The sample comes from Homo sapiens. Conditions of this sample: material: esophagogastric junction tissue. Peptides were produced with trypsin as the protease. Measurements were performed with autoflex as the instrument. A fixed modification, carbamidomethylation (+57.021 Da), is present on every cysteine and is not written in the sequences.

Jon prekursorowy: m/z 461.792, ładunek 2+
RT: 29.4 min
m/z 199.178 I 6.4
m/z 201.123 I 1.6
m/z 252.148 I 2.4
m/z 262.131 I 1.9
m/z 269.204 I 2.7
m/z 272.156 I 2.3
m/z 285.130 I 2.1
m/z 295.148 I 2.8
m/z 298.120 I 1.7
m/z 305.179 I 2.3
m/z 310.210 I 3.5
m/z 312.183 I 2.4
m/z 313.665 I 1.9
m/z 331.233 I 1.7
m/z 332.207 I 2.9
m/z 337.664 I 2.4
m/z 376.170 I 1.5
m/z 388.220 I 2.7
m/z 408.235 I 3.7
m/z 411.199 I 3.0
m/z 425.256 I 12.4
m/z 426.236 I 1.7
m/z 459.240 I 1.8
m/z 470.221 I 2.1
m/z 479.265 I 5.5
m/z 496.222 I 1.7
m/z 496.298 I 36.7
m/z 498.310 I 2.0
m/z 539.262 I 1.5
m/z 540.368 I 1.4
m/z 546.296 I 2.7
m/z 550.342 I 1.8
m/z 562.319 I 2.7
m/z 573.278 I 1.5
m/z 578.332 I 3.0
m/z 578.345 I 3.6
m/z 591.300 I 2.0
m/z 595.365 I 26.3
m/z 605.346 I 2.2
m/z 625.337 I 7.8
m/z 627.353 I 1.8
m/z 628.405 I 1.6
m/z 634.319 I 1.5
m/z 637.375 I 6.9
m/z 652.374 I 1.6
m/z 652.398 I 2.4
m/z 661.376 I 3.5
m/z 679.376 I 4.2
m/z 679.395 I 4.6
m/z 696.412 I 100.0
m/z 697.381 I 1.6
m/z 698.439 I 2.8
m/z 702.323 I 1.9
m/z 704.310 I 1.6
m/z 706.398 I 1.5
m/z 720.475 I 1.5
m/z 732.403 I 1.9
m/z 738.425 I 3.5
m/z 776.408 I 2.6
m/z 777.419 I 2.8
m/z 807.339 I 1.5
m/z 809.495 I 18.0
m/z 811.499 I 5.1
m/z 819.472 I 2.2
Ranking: {"LITVALHR": "99%"}
Mods: none
Chemical formula: C42H75N13O10
Calculated mass: 921.5760 Da
Intensity explained: 61%
Bonds covered: 5 of 7
Species: Homo sapiens
Residues whose order the peaks leave open: L6-R8
Peaks accounted for:
mz,ion
199.178,a2
201.123,int. TV
295.148,y2-NH3
310.210,b3-H2O
408.235,y3-NH3
425.256,y3
496.298,y4
595.365,y5
696.412,y6
809.495,y7